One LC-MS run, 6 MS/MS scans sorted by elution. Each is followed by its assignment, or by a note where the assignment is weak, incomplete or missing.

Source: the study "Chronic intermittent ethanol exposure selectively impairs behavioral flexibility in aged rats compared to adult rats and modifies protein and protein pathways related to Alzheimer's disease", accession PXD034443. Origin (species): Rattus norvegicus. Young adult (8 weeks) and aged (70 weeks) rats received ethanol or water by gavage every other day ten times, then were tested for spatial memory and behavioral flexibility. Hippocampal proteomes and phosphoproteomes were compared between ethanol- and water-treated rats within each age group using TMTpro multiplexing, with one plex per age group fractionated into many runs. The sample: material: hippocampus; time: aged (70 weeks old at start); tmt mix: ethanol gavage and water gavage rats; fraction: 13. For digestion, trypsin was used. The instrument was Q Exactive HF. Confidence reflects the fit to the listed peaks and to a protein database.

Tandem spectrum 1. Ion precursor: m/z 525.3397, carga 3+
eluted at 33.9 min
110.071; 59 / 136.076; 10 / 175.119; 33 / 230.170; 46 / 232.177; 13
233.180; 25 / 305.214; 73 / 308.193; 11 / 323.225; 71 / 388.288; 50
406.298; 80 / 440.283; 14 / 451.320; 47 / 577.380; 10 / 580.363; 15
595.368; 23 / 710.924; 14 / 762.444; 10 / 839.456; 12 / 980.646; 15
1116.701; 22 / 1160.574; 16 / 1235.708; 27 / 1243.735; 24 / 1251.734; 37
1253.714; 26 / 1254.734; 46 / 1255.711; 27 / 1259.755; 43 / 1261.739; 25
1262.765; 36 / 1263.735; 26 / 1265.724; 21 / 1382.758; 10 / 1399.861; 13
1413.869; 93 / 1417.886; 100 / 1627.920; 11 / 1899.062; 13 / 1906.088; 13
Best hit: (tmtpro)-K(tmtpro)IEHLAVR
ID confidence: strong
Close rivals: none
Residues whose order the peaks leave open: K1-E3, L5-V7
Fragment assignments:
110.07: immonium H
175.12: y_1
305.21: cleaved tag
595.37: y_5
1116.70: b_4

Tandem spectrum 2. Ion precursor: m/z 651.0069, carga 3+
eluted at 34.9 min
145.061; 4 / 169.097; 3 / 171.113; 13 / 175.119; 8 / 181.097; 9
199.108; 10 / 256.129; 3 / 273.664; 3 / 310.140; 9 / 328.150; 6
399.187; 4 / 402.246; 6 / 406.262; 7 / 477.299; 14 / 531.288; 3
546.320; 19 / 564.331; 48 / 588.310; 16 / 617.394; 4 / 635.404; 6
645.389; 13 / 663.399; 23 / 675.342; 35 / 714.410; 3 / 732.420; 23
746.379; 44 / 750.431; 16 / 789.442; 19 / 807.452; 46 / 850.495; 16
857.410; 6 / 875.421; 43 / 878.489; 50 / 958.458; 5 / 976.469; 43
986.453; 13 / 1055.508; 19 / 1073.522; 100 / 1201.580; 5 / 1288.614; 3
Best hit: (tmtpro)-TASVSGAPTEASGEQVR
ID confidence: very strong
Close rivals: none
Residues whose order the peaks leave open: Q15-V16
Fragment assignments:
145.06: int(SG)
169.10: int(AP)
171.11: int(PT-CO)
175.12: y_1
181.10: int(PT-H2O)
199.11: int(PT)
310.14: int(PTE-H2O)
328.15: int(PTE)
399.19: int(APTE)
402.25: y_3
406.26: b_1
477.30: b_2
531.29: y_4
546.32: b_3-H2O
564.33: b_3
588.31: y_5
635.40: a_4
645.39: b_4-H2O
663.40: b_4
675.34: y_6
732.42: b_5-H2O
746.38: y_7
750.43: b_5
789.44: b_6-H2O
807.45: b_6
850.50: a_7
857.41: y_8-H2O
875.42: y_8
878.49: b_7
958.46: y_9-H2O
976.47: y_9
1055.51: y_10-H2O
1073.52: y_10
1201.58: y_12
1288.61: y_13

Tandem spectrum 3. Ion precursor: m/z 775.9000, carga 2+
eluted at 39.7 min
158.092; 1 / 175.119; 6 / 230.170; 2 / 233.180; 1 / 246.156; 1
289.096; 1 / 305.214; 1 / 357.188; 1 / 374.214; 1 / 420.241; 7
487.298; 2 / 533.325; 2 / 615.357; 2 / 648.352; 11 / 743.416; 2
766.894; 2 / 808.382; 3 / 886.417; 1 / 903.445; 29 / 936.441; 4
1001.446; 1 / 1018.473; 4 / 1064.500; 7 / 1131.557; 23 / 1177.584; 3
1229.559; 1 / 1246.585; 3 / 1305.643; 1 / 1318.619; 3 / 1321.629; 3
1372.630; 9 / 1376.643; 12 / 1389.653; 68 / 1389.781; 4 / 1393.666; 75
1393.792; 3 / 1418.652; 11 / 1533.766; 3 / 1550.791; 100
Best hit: (tmtpro)-DLDC(cam)QQLQAR
ID confidence: very strong
Close rivals: none
Residues whose order the peaks leave open: none
Fragment assignments:
158.09: y_1-NH3
175.12: y_1
246.16: y_2
305.21: cleaved tag
357.19: y_3-NH3
374.21: y_3
420.24: b_1
487.30: y_4
533.33: b_2
615.36: y_5
648.35: b_3
743.42: y_6
766.89: precursor-H2O²⁺
808.38: b_4
886.42: y_7-NH3
903.45: y_7
936.44: b_5
1001.45: y_8-NH3
1018.47: y_8
1064.50: b_6
1131.56: y_9
1177.58: b_7
1305.64: b_8
1550.79: precursor

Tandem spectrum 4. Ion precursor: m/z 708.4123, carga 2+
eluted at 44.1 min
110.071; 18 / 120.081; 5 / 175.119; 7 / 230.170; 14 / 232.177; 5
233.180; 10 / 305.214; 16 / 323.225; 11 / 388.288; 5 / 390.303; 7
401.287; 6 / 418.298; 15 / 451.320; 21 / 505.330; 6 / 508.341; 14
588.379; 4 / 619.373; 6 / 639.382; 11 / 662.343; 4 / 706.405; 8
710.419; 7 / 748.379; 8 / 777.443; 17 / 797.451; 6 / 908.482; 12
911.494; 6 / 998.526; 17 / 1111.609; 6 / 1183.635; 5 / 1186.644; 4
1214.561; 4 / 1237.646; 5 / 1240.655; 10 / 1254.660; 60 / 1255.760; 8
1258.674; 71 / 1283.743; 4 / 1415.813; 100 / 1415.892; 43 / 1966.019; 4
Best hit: (tmtpro)-LSNSAMGK(tmtpro)
ID confidence: very strong
Close rivals: none
Residues whose order the peaks leave open: none
Fragment assignments:
305.21: cleaved tag
390.30: a_1
418.30: b_1
451.32: y_1
505.33: b_2
508.34: y_2
619.37: b_3
639.38: y_3
706.41: b_4
710.42: y_4
777.44: b_5
797.45: y_5
908.48: b_6
911.49: y_6
998.53: y_7
1415.81: precursor

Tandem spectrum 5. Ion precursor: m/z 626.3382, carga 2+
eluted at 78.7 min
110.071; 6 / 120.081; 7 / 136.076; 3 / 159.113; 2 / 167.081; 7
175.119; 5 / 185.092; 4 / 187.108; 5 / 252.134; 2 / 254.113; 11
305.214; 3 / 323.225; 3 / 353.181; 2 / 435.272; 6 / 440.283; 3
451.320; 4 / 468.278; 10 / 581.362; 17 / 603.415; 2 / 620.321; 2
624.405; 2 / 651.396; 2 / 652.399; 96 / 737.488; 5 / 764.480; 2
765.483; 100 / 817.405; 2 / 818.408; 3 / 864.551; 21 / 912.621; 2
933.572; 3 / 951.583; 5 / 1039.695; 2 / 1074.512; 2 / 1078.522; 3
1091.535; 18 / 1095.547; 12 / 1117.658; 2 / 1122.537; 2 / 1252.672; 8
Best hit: (tmtpro)-YFSDFLR
ID confidence: moderate
Close rivals: none
Fragment assignments:
120.08: immonium F
136.08: immonium Y
175.12: y_1
305.21: cleaved tag
435.27: y_3
440.28: a_1
468.28: b_1
817.41: b_4

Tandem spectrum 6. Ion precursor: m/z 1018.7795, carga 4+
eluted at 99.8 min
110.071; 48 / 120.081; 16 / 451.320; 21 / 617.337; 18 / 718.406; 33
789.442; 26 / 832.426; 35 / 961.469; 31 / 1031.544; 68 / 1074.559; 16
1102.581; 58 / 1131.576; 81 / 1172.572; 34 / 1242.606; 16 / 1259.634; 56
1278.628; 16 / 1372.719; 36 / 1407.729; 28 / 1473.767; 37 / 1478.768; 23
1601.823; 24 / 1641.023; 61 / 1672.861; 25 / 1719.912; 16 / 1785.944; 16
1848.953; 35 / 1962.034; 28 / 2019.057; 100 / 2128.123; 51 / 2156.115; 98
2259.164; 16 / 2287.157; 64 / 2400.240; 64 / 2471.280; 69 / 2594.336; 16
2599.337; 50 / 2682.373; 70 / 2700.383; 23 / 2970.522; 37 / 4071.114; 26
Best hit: (tmtpro)-GLQDAGQGAPAHAGLAELGHMLAQTLQGLESQGINTGR
ID confidence: very strong
Close rivals: none
Residues whose order the peaks leave open: G1-D4, G6-G8, P10-H12, G14-A16, S31-Q32, G33-R38
Fragment assignments:
110.07: immonium H
617.34: y_6
718.41: b_4
789.44: b_5
832.43: y_8
961.47: y_9
1031.54: b_8
1074.56: y_10
1102.58: b_9
1131.58: y_11
1242.61: y_12-NH3
1259.63: y_12
1372.72: y_13
1407.73: b_12
1473.77: y_14
1478.77: b_13
1601.82: y_15
1672.86: y_16
1719.91: b_16
1785.94: y_17
1848.95: b_17
1962.03: b_18
2019.06: b_19
2128.12: a_20
2156.12: b_20
2259.16: a_21
2287.16: b_21
2400.24: b_22
2471.28: b_23
2594.34: y_25
2599.34: b_24
2682.37: b_25-H2O
2700.38: b_25
2970.52: y_29